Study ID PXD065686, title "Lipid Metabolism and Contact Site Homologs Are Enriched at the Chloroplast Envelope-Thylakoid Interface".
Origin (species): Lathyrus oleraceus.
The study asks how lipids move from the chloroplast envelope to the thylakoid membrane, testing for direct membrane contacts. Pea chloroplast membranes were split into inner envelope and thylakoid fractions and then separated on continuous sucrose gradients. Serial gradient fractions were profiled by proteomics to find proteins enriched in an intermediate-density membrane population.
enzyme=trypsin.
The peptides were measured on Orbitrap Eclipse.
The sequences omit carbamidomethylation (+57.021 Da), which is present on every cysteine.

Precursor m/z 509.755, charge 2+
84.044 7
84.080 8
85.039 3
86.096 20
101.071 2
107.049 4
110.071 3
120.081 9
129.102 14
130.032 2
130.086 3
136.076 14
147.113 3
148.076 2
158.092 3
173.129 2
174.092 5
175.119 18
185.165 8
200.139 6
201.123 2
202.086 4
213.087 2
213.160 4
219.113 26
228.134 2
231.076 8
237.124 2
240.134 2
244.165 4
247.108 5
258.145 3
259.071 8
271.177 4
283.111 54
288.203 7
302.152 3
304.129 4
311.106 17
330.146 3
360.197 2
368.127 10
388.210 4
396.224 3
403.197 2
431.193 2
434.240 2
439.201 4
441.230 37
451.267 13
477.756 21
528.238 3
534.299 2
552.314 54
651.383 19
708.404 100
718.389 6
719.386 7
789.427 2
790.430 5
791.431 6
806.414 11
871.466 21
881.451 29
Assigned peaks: {"imm(L/I)": 86.096, "imm(Y)": 136.076, "y1-17": 158.092, "internal-VT-28": 173.129, "y1": 175.119, "internal-VT": 201.123, "internal-GVT-18": 240.134, "b2-64": 247.108, "internal-GVT": 258.145, "y2-17": 271.177, "a2": 283.111, "y2": 288.203, "b3-64": 304.129, "b2": 311.106, "b3": 368.127, "b4-64": 403.197, "y3-17": 434.240, "y3": 451.267, "precursor-64^2": 477.756, "y4-18": 534.299, "y4": 552.314, "y5": 651.383, "y6": 708.404, "y7": 871.466}
Best candidate: M[+15.9949]YGVTYLR
Probability: 99%
Mods: oxidation on M1
Molecular formula: C46H71N11O13S
Matched intensity: 60%
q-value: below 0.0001
Observed mass: 1017.495 Da